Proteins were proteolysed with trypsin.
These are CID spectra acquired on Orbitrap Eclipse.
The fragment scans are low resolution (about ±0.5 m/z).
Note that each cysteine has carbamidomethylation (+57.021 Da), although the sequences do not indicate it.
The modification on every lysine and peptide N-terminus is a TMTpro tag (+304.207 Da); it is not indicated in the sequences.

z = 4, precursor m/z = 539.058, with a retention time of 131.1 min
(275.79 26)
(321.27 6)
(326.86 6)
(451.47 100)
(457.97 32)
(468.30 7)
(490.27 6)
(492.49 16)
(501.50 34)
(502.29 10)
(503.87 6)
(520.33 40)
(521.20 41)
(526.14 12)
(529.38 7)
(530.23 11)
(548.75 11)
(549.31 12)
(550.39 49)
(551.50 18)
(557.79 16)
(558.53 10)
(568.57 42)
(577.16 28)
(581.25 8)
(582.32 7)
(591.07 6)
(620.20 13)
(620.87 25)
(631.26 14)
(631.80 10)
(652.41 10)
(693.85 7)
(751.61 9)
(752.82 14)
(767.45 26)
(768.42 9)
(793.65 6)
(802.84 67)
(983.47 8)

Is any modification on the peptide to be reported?
The answer is no.

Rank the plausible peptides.
YIADFSLFDQVVK
Assignment confidence: 99%
Runners-up: none

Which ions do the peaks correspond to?
451.47 [y1 +K], 550.39 [y2 +V], 275.79 [y2++], 520.33 [y6++], 577.16 [y7++ +L], 620.20 [y8++ +S], 693.85 [y9++ +F], 751.61 [y10++ +D], 468.30 [b1 +Y], 581.25 [b2 +I], 652.41 [b3 +A], 326.86 [b3++], 767.45 [b4 +D], 457.97 [b5++ +F], 501.50 [b6++ +S], 557.79 [b7++ +L], 631.26 [b8++ +F], 752.82 [b10++ +DQ], 802.84 [b11++ +V], 983.47 [b6-H2O], 492.49 [b6-H2O++], 548.75 [b7-H2O++], 793.65 [b11-H2O++], 551.50 [y2 13C], 768.42 [b4 13C]